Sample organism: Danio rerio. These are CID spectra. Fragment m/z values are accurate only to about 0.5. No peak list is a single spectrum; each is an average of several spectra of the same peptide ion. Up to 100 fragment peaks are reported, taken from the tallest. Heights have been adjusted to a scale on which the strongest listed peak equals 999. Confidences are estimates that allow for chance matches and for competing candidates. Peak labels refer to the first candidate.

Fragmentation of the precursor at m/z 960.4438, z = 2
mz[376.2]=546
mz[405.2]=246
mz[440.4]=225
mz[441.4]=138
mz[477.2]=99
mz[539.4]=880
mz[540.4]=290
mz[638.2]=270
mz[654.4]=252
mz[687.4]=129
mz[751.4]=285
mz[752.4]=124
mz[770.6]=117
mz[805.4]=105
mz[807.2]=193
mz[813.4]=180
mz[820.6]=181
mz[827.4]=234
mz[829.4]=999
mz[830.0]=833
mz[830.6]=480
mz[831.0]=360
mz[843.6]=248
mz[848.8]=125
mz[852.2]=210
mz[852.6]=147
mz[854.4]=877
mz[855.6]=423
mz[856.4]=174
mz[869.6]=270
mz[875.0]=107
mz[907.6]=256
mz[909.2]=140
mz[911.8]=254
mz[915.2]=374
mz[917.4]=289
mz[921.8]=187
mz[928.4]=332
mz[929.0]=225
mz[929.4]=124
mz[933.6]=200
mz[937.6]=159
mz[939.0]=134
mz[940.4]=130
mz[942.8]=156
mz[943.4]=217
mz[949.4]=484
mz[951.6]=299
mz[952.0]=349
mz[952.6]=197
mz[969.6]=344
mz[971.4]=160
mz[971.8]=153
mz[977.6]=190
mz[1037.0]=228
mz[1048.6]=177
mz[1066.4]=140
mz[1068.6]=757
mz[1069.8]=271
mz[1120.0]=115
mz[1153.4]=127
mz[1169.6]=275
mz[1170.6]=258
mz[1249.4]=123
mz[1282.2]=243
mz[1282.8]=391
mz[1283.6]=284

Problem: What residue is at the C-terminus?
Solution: Arginine, symbol R.

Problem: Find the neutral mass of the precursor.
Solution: 1918.873 Da, found by subtracting 1.00728 from the m/z and multiplying the difference by 2.

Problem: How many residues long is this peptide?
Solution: 17 residues in total.

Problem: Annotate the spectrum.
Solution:
440.4	y4
539.4	y5
654.4	y6
854.4	y8
969.6	y9
1068.6	y10
1169.6	y11
1282.8	y12
829.4	y15^2
638.2	b5
751.4	b6
1048.6	b9-H2O
540.4	y5 iso1
752.4	b6 iso1
855.6	y8 iso1

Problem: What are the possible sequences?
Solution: M[+15.9949]DPYDLTVDSLDVHAGR
Estimated confidence: 99%
Competing matches: none found

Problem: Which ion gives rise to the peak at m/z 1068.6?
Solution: The peak at m/z 1068.6 comes from y10, that is, the last 10 residues (VDSLDVHAGR), charge 1+.

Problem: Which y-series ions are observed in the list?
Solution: y4, y5, y6, y8, y9, y10, y11, y12 and y15.

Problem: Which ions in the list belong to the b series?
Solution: b5 and b6.